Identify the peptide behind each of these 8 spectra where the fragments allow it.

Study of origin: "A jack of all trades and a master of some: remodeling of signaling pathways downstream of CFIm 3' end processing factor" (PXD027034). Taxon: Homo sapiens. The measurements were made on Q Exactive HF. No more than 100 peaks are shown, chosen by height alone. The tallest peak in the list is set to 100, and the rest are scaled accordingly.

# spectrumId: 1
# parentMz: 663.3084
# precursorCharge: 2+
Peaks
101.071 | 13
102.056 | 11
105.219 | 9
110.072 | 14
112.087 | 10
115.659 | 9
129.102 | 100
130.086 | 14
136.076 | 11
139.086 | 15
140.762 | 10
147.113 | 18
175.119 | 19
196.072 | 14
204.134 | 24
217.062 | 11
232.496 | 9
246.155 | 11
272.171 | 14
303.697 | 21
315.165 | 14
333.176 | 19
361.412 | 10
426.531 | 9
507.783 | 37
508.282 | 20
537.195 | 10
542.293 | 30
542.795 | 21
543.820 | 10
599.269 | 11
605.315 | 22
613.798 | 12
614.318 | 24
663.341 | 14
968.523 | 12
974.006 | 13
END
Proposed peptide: unknown

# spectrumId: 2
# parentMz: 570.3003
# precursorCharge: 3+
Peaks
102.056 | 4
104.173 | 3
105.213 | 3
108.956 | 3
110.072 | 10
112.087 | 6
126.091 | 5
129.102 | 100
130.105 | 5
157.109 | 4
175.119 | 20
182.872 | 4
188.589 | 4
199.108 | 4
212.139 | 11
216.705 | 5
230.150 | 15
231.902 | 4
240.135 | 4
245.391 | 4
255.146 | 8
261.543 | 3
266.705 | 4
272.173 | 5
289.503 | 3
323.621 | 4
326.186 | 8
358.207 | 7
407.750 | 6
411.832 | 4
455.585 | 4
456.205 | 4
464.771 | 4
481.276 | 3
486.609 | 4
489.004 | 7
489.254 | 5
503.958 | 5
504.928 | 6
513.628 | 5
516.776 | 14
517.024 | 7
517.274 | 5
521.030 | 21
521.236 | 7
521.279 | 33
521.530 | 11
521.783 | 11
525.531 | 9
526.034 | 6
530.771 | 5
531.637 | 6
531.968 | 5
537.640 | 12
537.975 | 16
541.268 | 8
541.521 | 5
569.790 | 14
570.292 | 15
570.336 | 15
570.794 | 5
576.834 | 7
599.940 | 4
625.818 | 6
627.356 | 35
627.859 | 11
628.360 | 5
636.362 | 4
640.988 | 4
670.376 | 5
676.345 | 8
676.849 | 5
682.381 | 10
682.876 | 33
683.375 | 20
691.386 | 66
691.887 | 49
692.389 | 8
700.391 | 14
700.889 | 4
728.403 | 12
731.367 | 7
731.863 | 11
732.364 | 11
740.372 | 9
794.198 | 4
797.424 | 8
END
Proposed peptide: unidentified

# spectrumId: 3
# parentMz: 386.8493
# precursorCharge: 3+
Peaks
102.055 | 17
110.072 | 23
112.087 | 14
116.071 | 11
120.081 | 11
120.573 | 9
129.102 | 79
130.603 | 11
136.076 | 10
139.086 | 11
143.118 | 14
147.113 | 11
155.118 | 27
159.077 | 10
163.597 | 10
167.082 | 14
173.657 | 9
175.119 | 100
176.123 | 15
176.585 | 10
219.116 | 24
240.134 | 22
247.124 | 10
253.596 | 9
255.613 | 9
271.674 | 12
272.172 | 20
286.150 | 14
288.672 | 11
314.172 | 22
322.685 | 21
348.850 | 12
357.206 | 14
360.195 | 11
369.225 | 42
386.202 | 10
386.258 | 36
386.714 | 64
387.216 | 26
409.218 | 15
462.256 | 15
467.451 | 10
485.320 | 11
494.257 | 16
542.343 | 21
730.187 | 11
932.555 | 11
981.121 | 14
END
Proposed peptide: no peptide assigned

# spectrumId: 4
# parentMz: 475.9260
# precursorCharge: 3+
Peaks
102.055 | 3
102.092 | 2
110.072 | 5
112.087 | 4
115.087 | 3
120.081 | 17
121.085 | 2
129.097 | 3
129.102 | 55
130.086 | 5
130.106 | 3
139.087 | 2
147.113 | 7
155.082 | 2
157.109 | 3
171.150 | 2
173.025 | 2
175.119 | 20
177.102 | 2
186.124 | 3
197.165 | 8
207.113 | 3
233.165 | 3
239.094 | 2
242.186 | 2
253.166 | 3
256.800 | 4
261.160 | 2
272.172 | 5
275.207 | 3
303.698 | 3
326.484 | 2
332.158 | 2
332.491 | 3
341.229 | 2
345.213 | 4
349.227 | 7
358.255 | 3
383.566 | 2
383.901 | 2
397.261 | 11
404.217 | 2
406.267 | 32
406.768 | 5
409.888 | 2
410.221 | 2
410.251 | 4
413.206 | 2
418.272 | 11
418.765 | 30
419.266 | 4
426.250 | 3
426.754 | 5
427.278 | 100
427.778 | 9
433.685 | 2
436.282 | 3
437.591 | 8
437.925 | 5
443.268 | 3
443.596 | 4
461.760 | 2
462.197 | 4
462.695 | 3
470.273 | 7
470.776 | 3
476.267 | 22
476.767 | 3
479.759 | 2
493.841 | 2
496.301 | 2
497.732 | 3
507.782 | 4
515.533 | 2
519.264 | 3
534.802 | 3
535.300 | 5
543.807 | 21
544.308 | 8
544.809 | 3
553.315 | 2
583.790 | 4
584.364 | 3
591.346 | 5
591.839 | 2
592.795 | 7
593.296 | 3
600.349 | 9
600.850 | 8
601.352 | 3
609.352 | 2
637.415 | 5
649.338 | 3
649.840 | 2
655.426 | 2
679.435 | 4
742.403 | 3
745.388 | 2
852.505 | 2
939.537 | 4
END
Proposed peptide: KIFSGPKRS[+79.9663]PTK [95%]
Peak identities:
* 129.102 = y1-H2O
* 543.807 = y10-H3PO4++
* 120.081 = immonium F
* 600.349 = y11-H3PO4++
* 600.850 = y11-H3PO4++ iso1
* 544.308 = y10-H3PO4++ iso1
* 592.795 = y10++
* 470.273 = y9-H3PO4++
* 147.113 = y1
* 130.086 = y1-NH3
* 426.754 = y8-H3PO4++
* 591.346 = b11-H3PO4++
* 583.790 = y10-H2O++
* 112.087 = immonium R-NH3
* 939.537 = y9-H3PO4
* 345.213 = y3
* 443.596 = p-H3PO4+++ iso1
* 130.106 = y1-H2O iso1
* 544.809 = y10-H3PO4++ iso2
* 649.338 = y11++
* 186.124 = b3-H2O++
* 601.352 = y11-H3PO4++ iso2
* 519.264 = y9++
* 593.296 = y10++ iso1
* 443.268 = p-H3PO4+++
* 470.776 = y9-H3PO4++ iso1
* 591.839 = b11-H3PO4++ iso1
* 649.840 = y11++ iso1
* 242.186 = b2
* 852.505 = y8-H3PO4
* 121.085 = immonium F iso1

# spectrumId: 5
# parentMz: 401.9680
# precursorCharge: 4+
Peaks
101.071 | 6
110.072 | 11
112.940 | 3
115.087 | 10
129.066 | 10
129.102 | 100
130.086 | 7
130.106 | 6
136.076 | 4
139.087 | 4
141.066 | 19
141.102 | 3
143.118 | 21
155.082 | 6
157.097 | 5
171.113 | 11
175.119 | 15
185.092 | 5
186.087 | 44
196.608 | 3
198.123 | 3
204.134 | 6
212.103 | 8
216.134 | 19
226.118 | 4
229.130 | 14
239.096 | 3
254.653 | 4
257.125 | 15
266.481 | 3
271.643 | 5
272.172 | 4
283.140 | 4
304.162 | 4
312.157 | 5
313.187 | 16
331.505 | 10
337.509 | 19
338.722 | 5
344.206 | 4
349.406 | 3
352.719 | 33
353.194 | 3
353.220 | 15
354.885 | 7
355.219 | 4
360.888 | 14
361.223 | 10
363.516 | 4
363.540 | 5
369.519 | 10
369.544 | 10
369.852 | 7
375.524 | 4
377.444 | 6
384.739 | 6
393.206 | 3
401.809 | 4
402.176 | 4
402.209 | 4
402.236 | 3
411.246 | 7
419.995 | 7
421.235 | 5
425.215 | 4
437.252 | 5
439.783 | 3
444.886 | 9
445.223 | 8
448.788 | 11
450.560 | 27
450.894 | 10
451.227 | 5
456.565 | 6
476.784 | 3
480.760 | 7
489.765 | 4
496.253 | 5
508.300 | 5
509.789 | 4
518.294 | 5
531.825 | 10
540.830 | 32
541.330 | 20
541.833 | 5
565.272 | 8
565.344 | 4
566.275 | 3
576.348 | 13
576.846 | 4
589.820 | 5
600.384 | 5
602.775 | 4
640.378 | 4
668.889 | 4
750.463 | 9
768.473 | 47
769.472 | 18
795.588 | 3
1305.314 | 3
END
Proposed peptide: VAGGAAPSKPAS[+79.9663]AKKGK [99%]
Peak identities:
* 129.102 = y1-H2O
* 768.473 = y8-H3PO4
* 186.087 = int AGG
* 540.830 = y11-H3PO4++
* 143.118 = a2
* 541.330 = y11-H3PO4++ iso1
* 769.472 = y8-H3PO4 iso1
* 313.187 = int PSK
* 257.125 = int AGGA
* 576.348 = y12-H3PO4++
* 171.113 = b2
* 448.788 = y9-H3PO4++
* 130.086 = y1-NH3
* 204.134 = y2
* 384.739 = y8-H3PO4++
* 130.106 = y1-H2O iso1
* 541.833 = y11-H3PO4++ iso2
* 600.384 = y6-H3PO4
* 589.820 = y11++
* 640.378 = y14-H3PO4++
* 576.846 = y12-H3PO4++ iso1
* 668.889 = y15-H3PO4++
* 425.215 = b14+++

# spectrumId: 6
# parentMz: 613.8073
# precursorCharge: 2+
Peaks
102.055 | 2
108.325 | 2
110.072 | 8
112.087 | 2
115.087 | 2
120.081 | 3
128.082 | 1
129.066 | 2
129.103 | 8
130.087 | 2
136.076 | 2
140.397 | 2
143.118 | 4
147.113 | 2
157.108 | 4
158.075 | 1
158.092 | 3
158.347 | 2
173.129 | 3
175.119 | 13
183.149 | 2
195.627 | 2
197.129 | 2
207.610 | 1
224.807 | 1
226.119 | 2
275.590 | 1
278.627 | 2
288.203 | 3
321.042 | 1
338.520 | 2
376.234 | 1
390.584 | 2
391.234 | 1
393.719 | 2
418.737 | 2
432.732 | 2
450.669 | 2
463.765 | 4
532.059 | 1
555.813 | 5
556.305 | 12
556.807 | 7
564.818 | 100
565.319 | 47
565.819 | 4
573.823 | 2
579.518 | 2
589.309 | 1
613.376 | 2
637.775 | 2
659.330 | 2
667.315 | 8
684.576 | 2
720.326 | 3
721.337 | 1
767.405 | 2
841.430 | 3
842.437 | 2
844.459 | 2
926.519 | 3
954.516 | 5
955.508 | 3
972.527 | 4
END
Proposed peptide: RQWTSLS[+79.9663]LR [80%]; alternatively RQWTS[+79.9663]LSLR [10%]; alternatively RQWT[+79.9663]SLSLR [10%]
Peak identities for the first candidate:
* 564.818 = p-H3PO4++
* 565.319 = p-H3PO4++ iso1
* 175.119 = y1
* 954.516 = b8-H3PO4
* 565.819 = p-H3PO4++ iso2
* 972.527 = y8-H3PO4
* 157.108 = y1-H2O
* 288.203 = y2
* 841.430 = b7-H3PO4
* 158.092 = y1-NH3
* 955.508 = b8-H3PO4 iso1
* 844.459 = y7-H3PO4
* 112.087 = immonium R-NH3
* 842.437 = b7-H3PO4 iso1
* 659.330 = b5

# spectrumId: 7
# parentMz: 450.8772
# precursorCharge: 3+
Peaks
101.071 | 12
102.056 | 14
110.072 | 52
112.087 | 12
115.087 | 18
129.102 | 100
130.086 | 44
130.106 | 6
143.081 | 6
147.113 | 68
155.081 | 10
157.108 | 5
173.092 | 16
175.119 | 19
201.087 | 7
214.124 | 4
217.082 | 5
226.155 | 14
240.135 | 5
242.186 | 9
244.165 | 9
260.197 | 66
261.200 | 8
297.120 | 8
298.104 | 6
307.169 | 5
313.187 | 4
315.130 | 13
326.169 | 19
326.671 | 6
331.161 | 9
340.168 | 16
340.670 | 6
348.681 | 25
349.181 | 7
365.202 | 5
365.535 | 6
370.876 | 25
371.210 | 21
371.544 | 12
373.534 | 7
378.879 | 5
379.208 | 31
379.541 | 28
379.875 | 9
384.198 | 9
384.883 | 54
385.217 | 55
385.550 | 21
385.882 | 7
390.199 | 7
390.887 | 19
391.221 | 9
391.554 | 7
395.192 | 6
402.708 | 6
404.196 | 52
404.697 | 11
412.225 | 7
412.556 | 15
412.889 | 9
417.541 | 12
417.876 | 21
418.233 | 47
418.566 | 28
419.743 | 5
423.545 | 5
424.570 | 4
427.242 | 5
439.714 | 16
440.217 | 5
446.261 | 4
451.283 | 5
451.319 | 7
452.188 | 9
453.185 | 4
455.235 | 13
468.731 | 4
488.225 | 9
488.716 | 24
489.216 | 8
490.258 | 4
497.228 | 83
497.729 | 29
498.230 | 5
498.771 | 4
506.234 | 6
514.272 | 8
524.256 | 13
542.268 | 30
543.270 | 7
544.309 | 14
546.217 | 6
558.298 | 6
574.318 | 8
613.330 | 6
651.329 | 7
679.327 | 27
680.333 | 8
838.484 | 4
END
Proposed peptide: RSAS[+79.9663]ASHQADIK [65%]; alternatively RSASAS[+79.9663]HQADIK [25%]; alternatively RS[+79.9663]ASASHQADIK [10%]
Peak identities for the first candidate:
* 129.102 = y1-H2O
* 497.228 = b10-H3PO4++
* 147.113 = y1
* 260.197 = y2
* 404.196 = b8-H3PO4++
* 110.072 = immonium H
* 130.086 = y1-NH3
* 542.268 = b6-H3PO4
* 497.729 = b10-H3PO4++ iso1
* 679.327 = b7-H3PO4
* 439.714 = b9-H3PO4++
* 340.168 = b7-H3PO4++
* 455.235 = b5-H3PO4
* 315.130 = int QAD
* 101.071 = immonium Q
* 112.087 = immonium R-NH3
* 404.697 = b8-H3PO4++ iso1
* 452.188 = int HQAD
* 384.198 = b4-H3PO4
* 242.186 = y2-H2O
* 680.333 = b7-H3PO4 iso1
* 574.318 = y5
* 261.200 = y2 iso1
* 543.270 = b6-H3PO4 iso1
* 546.217 = b10++
* 340.670 = b7-H3PO4++ iso1
* 130.106 = y1-H2O iso1
* 440.217 = b9-H3PO4++ iso1
* 498.230 = b10-H3PO4++ iso2
* 446.261 = y4
* 453.185 = b8++

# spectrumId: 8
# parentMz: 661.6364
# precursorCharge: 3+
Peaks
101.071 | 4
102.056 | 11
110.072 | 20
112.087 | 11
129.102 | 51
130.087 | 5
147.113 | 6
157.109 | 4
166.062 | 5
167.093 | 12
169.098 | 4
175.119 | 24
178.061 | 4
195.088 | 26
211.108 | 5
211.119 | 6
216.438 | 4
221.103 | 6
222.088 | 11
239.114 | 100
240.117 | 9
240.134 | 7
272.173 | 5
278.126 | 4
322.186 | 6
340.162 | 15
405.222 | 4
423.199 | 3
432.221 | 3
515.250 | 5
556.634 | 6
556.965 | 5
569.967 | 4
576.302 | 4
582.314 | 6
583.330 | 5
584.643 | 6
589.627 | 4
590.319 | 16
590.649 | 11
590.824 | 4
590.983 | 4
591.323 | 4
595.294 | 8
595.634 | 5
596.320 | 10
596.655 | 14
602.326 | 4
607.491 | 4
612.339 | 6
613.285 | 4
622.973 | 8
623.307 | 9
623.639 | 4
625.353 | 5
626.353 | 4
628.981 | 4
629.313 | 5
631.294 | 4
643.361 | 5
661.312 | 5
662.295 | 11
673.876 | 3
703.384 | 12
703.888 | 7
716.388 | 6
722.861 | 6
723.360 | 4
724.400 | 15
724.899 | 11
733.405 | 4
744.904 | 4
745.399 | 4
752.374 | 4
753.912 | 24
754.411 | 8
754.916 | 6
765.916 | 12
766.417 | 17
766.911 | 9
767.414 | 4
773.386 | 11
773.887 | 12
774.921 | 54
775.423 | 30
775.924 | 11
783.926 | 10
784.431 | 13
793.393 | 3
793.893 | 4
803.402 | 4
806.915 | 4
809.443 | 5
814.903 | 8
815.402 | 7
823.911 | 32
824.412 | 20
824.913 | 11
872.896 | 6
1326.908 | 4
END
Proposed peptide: no reliable match